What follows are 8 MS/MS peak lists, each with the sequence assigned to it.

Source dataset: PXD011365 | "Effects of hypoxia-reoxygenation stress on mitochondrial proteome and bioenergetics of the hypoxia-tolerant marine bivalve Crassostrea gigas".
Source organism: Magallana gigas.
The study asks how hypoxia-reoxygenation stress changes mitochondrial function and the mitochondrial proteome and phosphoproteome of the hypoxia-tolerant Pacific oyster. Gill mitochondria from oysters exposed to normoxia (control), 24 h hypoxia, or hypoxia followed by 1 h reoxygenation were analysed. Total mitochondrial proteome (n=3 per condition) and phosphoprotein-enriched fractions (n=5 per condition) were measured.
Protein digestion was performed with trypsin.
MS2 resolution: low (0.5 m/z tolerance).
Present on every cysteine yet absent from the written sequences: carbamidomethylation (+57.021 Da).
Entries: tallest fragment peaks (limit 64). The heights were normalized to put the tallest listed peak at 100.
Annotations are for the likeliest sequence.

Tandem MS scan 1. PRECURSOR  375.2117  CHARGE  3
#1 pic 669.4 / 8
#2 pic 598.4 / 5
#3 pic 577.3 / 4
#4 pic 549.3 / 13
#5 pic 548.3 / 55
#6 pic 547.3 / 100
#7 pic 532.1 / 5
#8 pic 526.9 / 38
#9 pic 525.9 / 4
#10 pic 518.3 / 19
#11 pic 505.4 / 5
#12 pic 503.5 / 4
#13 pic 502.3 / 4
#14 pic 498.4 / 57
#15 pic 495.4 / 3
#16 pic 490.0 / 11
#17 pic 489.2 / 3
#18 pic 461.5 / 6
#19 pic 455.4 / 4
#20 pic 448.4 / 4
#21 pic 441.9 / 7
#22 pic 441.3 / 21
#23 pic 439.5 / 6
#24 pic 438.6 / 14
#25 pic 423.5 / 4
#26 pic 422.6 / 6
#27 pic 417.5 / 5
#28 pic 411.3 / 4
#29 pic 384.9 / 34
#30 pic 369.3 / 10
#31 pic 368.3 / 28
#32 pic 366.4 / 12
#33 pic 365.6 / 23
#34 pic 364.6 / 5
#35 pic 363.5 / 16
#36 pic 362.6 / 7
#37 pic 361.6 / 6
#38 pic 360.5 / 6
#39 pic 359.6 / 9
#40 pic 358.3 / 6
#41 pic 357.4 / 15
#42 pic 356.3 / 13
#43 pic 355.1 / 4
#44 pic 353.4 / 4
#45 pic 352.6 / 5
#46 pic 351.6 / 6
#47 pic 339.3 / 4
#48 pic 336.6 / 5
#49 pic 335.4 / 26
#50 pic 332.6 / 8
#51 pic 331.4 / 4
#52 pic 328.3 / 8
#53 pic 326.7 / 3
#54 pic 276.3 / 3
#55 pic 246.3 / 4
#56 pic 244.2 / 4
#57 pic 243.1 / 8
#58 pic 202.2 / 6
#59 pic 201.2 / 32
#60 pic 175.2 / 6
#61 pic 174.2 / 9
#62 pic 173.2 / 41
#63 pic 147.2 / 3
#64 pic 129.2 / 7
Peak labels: y1 (147.2), y5 (598.4), y6 (669.4), y6^2+ (335.4), y7^2+ (384.9), y8^2+ (441.3), y9^2+ (498.4), y10^2+ (526.9), b3 (243.1), b4 (356.3), b5 (455.4), b8-H2O^2+ (368.3)
First choice: AGNLVANIHSK, 99%
Elemental formula: C48H82N16O15
Measured neutral mass: 1122.613 Da

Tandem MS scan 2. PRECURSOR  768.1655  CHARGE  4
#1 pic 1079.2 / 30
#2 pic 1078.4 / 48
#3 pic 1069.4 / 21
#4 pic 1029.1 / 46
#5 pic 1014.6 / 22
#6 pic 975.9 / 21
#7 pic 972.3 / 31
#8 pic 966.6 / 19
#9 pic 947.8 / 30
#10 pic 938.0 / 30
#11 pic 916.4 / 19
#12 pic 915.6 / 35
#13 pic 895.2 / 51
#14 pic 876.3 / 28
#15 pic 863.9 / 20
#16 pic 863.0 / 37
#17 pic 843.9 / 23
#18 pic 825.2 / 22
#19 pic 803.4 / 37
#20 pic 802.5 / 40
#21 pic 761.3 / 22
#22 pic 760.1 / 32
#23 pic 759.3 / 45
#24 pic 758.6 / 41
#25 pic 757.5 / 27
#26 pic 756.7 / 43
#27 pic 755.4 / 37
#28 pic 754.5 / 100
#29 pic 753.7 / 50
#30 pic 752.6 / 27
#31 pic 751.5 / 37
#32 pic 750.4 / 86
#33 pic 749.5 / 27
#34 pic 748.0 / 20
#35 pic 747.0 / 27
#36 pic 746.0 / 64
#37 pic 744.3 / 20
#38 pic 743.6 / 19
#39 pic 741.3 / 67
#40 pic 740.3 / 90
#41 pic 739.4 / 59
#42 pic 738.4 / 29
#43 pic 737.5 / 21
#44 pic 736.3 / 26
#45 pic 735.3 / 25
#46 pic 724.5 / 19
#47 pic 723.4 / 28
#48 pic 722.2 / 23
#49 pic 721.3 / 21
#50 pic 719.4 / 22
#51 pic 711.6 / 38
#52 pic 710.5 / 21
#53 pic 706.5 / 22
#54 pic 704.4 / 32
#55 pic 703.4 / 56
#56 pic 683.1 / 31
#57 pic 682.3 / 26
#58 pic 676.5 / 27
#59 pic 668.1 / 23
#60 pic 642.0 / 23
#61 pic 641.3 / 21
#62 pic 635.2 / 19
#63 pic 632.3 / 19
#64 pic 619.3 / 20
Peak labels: y6 (703.4), y7 (802.5), y8 (915.6), y9 (1014.6), y16^2+ (895.2), b9 (1069.4), b17^2+ (972.3), b19^2+ (1078.4), y6 isotope (704.4), y8 isotope (916.4)
First choice: FEDSQVFSELVYLASNLLVLVNDTIIK, 90%
Elemental formula: C142H225N31O44
Measured neutral mass: 3068.633 Da

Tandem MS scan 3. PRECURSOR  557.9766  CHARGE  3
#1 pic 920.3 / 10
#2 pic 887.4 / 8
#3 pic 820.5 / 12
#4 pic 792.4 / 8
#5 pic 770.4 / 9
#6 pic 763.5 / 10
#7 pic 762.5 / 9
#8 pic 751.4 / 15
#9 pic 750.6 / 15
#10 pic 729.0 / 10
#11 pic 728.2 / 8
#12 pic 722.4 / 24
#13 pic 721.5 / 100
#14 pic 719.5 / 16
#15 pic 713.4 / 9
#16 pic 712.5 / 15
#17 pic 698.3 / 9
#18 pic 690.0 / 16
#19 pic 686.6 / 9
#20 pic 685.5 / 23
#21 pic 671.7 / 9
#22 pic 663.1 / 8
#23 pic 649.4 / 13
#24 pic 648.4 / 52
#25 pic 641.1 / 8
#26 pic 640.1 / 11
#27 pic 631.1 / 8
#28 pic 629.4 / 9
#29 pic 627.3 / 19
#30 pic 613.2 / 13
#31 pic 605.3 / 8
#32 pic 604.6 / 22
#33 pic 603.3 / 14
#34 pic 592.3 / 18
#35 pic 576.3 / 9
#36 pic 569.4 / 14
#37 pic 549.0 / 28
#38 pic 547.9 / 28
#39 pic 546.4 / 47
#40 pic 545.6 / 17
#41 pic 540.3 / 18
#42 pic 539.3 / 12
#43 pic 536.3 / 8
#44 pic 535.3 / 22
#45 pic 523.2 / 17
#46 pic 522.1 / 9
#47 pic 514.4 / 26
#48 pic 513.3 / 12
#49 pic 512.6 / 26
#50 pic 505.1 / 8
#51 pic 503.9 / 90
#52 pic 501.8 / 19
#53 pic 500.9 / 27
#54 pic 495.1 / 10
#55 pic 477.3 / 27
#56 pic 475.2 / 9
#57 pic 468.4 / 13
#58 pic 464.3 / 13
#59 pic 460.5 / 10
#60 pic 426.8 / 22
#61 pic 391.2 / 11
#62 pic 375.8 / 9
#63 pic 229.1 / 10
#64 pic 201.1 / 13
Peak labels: y4 (464.3), y5 (535.3), y6 (648.4), y7 (719.5), y8 (820.5), y11^2+ (523.2), b4 (513.3), b5 (627.3), b7^2+ (391.2), b8^2+ (426.8), b9^2+ (477.3), b11^2+ (569.4), b14^2+ (690.0), b10-H2O^2+ (503.9), b15^2+ or b7-H2O (763.5), y5 isotope (536.3), y6 isotope (649.4)
First choice: NRLENPGATALAAVFK, 99%
Elemental formula: C74H122N22O22
Measured neutral mass: 1670.908 Da

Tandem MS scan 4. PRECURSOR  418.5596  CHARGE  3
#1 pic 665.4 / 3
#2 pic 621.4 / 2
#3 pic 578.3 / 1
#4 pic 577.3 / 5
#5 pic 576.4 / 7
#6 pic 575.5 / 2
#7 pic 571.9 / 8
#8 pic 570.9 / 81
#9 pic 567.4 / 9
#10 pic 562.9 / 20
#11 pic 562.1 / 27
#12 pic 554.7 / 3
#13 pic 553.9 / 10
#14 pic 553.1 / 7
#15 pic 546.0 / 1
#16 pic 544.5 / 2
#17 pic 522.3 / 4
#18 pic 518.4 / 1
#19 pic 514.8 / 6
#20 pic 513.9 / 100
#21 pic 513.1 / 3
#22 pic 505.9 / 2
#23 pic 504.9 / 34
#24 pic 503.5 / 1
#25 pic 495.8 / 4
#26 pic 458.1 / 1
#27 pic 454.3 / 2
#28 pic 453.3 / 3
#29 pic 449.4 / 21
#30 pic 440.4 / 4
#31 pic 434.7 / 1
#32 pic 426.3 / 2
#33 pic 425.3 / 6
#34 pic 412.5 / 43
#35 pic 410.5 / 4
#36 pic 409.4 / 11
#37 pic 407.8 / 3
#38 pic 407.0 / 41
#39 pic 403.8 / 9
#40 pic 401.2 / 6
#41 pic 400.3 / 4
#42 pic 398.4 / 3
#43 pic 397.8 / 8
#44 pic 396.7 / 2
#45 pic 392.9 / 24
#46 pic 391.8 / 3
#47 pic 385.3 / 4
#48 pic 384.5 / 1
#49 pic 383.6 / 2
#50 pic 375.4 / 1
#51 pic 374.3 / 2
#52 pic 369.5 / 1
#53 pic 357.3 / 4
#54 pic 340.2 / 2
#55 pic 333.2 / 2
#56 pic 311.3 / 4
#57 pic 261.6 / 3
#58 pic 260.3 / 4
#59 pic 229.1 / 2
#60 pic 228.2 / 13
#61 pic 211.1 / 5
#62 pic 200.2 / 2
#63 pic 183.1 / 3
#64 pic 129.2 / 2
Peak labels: y3 (385.3), y4 (522.3), y5^2+ (311.3), y6^2+ (392.9), y7^2+ (449.4), y8^2+ (513.9), y9^2+ (570.9), b2 (228.2), b3 (357.3), y8-H2O^2+ (504.9), b2-NH3 (211.1), b4-NH3 (453.3), y9-H2O^2+ or y9-NH3^2+ (562.1), p-H2O^3+ (412.5)
First choice: LNELYVHHTK, 99%
Elemental formula: C57H88N16O16
Measured neutral mass: 1252.657 Da

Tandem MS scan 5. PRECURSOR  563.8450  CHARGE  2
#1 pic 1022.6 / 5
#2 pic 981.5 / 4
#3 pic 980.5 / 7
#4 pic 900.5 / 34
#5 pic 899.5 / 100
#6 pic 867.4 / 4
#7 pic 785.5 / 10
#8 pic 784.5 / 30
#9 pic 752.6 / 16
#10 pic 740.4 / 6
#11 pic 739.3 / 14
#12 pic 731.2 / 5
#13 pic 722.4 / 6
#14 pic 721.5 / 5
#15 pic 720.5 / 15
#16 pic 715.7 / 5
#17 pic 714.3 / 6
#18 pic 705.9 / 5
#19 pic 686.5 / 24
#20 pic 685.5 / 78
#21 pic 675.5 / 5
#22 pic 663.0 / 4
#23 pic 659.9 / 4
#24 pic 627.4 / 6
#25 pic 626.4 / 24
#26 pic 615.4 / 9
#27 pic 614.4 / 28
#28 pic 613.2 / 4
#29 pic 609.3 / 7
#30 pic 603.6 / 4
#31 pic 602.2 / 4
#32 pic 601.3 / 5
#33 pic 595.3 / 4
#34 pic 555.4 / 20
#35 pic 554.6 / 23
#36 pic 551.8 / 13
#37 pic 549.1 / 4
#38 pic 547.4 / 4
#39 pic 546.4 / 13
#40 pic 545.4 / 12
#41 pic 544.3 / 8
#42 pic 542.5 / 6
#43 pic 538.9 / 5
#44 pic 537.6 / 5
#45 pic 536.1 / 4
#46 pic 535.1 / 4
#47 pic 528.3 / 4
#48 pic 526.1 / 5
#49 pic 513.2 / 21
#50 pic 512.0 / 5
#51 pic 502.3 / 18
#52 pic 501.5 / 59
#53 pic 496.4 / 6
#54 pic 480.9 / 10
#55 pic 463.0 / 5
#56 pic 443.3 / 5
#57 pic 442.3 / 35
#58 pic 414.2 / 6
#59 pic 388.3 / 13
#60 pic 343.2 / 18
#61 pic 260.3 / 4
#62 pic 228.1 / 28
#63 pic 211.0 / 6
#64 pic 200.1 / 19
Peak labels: y2 (260.3), y3 (388.3), y4 (501.5), y5 (614.4), y6 (685.5), y7 (784.5), y8 (899.5), b2 (228.1), b4 (442.3), b5 (513.2), b6 (626.4), b8 (867.4), b9 (980.5), b2-NH3 (211.0), b6-NH3 (609.3), b7-NH3 (722.4), a2 (200.1), a4 (414.2), b3 or y6^2+ (343.2), b4 isotope (443.3), y5 isotope (615.4), b6 isotope (627.4), y6 isotope (686.5), y7 isotope (785.5), y8 isotope (900.5), b9 isotope (981.5)
First choice: NLDVAIIQLK, 99%
Elemental formula: C51H91N13O15
Measured neutral mass: 1125.675 Da

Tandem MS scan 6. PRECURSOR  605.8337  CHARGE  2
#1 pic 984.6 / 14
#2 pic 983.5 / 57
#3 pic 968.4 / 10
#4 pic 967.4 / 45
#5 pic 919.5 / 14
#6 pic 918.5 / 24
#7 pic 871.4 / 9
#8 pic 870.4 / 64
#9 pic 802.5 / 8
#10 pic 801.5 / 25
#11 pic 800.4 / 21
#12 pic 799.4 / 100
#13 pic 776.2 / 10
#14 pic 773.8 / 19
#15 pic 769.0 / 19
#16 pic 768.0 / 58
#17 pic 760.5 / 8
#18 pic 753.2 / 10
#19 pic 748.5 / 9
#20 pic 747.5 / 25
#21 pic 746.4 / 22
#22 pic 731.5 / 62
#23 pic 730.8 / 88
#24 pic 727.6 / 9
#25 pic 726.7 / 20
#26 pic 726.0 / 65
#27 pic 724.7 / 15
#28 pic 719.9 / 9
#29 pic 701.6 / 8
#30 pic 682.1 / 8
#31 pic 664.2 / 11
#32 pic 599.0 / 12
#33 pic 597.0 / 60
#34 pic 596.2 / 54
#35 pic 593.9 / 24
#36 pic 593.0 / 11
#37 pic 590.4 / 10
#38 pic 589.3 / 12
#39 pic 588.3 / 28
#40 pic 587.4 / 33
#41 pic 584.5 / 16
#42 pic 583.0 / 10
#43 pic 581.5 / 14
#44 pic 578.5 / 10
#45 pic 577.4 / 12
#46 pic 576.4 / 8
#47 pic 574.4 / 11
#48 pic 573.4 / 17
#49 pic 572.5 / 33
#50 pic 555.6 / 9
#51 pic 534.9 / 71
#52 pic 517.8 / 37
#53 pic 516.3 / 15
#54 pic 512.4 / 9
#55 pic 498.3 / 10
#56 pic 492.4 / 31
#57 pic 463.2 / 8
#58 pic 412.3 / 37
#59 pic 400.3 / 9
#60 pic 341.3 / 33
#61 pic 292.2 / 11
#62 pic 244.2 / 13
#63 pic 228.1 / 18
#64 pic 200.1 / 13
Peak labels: y2 (244.2), y7 (799.4), y7^2+ (400.3), y8 (870.4), y9 (983.5), y9^2+ (492.4), b2 (228.1), b3 (341.3), b4 (412.3), b9 (967.4), a2 (200.1), p-H2O^2+ (597.0), y7 isotope (800.4), y8 isotope (871.4), b9 isotope (968.4), y9 isotope (984.6)
First choice: NILAPQCAVPK, 99%
Elemental formula: C53H91N15O15S
Measured neutral mass: 1209.653 Da

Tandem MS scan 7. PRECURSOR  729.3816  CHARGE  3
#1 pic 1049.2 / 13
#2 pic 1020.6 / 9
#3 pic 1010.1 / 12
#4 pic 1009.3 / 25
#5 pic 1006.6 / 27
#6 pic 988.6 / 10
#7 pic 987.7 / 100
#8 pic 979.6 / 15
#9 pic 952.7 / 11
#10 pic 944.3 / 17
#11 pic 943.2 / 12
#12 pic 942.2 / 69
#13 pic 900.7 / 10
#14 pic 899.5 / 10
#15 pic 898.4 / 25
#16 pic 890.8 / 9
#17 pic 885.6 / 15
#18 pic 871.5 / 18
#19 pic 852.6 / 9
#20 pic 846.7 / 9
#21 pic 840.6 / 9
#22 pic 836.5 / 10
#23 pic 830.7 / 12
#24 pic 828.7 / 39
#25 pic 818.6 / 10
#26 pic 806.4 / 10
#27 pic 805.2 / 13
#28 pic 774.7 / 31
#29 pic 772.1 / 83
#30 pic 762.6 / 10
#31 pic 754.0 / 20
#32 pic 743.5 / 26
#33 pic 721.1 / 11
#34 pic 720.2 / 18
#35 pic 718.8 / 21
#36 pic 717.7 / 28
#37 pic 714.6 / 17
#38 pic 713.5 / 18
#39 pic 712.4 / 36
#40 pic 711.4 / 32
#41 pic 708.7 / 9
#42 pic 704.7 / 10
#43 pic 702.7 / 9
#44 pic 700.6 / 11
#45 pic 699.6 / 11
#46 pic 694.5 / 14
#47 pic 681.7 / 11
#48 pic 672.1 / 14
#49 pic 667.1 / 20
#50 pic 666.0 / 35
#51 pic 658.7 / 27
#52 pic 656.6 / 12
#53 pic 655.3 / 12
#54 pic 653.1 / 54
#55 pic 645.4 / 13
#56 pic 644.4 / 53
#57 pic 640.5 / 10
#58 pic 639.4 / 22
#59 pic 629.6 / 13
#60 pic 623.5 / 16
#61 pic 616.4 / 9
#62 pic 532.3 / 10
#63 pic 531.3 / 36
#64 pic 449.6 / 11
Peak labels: y4 (531.3), y5 (644.4), y6 (743.5), y7 (871.5), y10^2+ (623.5), y13^2+ (774.7), y17^2+ (987.7), b6 (639.4), b14^2+ (772.1), b15^2+ (828.7), b16^2+ (885.6), b17^2+ (942.2), b18^2+ (1006.6), y4 isotope (532.3), b6 isotope (640.5), y5 isotope (645.4)
First choice: VLPTDIGNMTCLQVLNLER, 90%
Elemental formula: C93H160N26O30S2
Measured neutral mass: 2185.123 Da

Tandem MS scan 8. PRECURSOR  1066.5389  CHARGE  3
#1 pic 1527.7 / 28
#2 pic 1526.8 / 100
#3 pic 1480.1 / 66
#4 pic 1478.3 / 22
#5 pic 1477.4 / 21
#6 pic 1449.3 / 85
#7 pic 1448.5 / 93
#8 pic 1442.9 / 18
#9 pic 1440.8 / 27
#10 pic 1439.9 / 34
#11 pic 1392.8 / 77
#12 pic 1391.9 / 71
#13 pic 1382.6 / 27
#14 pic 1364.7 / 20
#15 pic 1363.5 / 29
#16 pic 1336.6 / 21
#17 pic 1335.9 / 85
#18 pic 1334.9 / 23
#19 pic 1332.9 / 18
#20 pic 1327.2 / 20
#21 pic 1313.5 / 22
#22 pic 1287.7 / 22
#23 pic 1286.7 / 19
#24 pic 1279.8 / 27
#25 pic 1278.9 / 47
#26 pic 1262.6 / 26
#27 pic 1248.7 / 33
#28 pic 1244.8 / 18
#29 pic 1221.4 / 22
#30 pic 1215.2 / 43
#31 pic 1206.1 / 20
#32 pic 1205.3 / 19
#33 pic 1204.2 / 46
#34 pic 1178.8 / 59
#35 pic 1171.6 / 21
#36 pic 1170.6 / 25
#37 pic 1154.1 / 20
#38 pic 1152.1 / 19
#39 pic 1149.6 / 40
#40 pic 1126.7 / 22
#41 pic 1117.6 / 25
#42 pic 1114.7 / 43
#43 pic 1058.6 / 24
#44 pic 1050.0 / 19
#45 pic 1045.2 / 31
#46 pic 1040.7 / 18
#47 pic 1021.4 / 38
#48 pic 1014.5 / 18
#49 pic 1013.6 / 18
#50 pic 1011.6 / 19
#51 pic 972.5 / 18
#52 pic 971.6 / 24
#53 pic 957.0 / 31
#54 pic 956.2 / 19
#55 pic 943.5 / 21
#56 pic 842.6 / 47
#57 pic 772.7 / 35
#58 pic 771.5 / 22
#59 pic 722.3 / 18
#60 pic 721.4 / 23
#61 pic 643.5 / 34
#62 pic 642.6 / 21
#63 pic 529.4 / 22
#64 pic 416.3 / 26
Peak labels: y4 (416.3), y5 (529.4), y6 (642.6), y7 (771.5), y8 (842.6), y9 (971.6), y10 (1058.6), y12 (1286.7), y14^2+ (772.7), y18^2+ (943.5), b11 (1313.5), b13^2+ (721.4), b21^2+ (1178.8), b23^2+ (1278.9), b25^2+ (1391.9), b26^2+ (1448.5), y10-H2O (1040.7), b25-H2O^2+ (1382.6), y9 isotope (972.5)
First choice: RAYNMQEYSAVGAVIEEDLSEAELIIGVK, 90%
Elemental formula: C140H225N35O48S
Measured neutral mass: 3196.595 Da